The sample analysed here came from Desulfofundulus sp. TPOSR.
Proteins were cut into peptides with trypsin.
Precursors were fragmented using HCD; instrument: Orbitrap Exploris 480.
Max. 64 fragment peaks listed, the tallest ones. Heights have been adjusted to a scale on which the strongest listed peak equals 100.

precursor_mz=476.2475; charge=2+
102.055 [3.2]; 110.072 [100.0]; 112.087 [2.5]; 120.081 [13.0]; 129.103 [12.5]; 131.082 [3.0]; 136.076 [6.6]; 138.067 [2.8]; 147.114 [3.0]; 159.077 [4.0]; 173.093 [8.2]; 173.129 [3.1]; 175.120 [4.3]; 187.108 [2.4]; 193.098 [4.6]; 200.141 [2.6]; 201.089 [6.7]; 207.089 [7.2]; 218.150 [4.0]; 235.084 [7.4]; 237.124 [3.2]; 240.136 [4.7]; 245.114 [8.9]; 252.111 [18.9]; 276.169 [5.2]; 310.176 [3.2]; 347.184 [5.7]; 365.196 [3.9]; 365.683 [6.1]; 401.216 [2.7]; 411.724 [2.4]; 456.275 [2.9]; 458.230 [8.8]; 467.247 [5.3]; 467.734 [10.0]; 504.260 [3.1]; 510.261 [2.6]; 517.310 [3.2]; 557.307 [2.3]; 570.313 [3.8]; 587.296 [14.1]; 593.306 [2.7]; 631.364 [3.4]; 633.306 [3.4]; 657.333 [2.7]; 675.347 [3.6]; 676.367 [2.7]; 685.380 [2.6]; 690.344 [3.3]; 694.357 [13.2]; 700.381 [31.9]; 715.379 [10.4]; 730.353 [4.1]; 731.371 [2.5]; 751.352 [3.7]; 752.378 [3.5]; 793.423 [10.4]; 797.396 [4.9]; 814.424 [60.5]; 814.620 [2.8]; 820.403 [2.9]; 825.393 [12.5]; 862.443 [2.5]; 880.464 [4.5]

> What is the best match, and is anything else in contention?
HNLWRPE 99%

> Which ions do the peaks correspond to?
{"102.06": "Imm-E", "110.07": "Imm-H", "112.09": "Imm-R-NH3", "235.08": "b2-NH3", "245.11": "y2", "252.11": "b2", "347.18": "b3-H2O", "365.20": "b3", "401.22": "y3", "456.28": "int. LWR", "467.73": "precursor-NH3^2+", "587.30": "y4", "690.34": "b5-NH3", "700.38": "y5", "797.40": "y6-NH3", "814.42": "y6"}

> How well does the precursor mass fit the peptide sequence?
Referenced to the computed m/z of 476.2434, the error is +8.6 ppm.